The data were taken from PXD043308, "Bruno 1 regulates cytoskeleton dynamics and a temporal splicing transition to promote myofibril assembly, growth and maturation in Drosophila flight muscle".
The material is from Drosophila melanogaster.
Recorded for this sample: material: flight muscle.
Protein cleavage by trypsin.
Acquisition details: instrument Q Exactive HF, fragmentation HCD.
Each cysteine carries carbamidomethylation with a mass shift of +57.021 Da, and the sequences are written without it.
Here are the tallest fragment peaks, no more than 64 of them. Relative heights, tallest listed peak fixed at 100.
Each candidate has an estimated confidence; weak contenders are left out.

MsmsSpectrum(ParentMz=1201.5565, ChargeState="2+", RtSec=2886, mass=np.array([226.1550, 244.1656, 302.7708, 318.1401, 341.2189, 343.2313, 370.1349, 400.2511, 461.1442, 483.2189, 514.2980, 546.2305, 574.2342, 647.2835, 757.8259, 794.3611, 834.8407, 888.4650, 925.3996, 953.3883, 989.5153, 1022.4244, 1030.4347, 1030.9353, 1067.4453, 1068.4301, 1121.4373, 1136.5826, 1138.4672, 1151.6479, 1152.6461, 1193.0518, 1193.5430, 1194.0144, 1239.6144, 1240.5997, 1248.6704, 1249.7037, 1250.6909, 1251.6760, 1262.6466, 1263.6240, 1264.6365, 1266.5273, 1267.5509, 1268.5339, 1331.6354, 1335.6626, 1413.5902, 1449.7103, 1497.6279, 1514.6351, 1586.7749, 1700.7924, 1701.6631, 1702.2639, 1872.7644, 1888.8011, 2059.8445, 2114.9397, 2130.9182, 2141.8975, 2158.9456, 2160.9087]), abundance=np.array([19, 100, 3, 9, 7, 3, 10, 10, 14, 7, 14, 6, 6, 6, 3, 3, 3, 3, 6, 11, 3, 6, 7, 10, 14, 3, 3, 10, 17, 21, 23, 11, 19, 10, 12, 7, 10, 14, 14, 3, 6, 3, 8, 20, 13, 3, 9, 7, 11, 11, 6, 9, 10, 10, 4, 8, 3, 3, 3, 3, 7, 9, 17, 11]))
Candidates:
1. DANCIQNHNAQFTCTINGVPK (99%)
Modifications: only the fixed ones
Chemical formula: C99H156N32O34S2
Theoretical neutral mass: 2401.0903 Da
Error: +3.4 ppm
Backbone bonds with an ion: 14 of 20
Taxon: Drosophila melanogaster
Observed mass: 2401.098 Da
Order not shown by the fragments: D1-C4, C14-I16, P20-K21
Interpreted peaks:
244.1656	y2
343.2313	y3
400.2511	y4
514.2980	y5
888.4650	y8
989.5153	y9
1136.5826	y10
1264.6365	y11
1335.6626	y12
1449.7103	y13
1586.7749	y14
1700.7924	y15
461.1442	b4
574.2342	b5
953.3883	b8
1067.4453	b9
1138.4672	b10
1266.5273	b11
1413.5902	b12
1514.6351	b13
757.8259	b13++
1888.8011	b16
2059.8445	b18
1030.4347	b18++
2158.9456	b19
226.1550	y2-H2O
1121.4373	b10-NH3
1497.6279	b13-NH3
2141.8975	b19-NH3
546.2305	a5
925.3996	a8
1193.0518	prec-NH3++
1030.9353	b18++ M+1
1193.5430	prec-NH3++ M+1